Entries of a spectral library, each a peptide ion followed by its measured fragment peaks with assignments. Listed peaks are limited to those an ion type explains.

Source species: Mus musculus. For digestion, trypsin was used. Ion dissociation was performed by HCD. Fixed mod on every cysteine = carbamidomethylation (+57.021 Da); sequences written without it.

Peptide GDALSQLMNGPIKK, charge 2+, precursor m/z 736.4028
```text
[244.093, 999] "b3"
[129.103, 896] "y1-18"
[216.098, 428] "a3"
[147.113, 352] "y1"
[787.449, 343] "y7"
[130.087, 290] "y1-17"
[900.536, 288] "y8"
[1115.626, 286] "y10"
[329.182, 285] "a4"
[275.208, 246] "y2"
[542.367, 241] "y5"
[201.124, 203] "LS internal"
[656.411, 201] "y6"
[173.056, 194] "b2"
[157.134, 188] "AL-28 internal"
[155.082, 160] "GP internal"
[101.071, 157] "imm. Q"
[173.129, 130] "LS-28 internal"
[183.149, 128] "PI-28 internal"
[339.240, 120] "PIK internal"
[185.129, 113] "AL internal"
[485.344, 113] "y4"
[357.177, 108] "b4"
[1011.567, 96] "y9-17"
[226.082, 92] "b3-18"
[211.144, 86] "PI internal"
[396.261, 80] "GPIK internal"
[187.072, 79] "DA internal"
[1029.593, 72] "y9+i"
[268.166, 70] "GPI internal"
[104.053, 65] "imm. M"
[1028.588, 64] "y9"
[242.187, 61] "IK internal"
```
Reliability: 0.99

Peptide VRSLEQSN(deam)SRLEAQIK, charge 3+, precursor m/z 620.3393
```text
[129.102, 999] "y1-18"
[130.086, 947] "y1-17"
[147.113, 941] "y1"
[915.452, 923] "b8"
[800.410, 802] "b14^2"
[472.779, 697] "y8^2"
[700.862, 398] "b12^2"
[736.381, 376] "b13^2"
[101.071, 369] "imm. Q"
[585.336, 300] "b5"
[260.197, 297] "y2"
[239.150, 279] "b2-17"
[173.129, 146] "SL-28 internal"
[486.267, 133] "RSLE internal"
[456.291, 111] "b4"
[713.395, 105] "b6"
[120.081, 104] "b2-17^2"
[102.055, 101] "imm. E"
[256.177, 97] "b2"
[459.292, 88] "y4"
[579.799, 72] "b10^2"
[201.123, 69] "SL internal"
[326.182, 65] "b3-17"
[200.103, 64] "AQ internal"
[791.899, 62] "b14-17^2"
```
Reliability: 0.99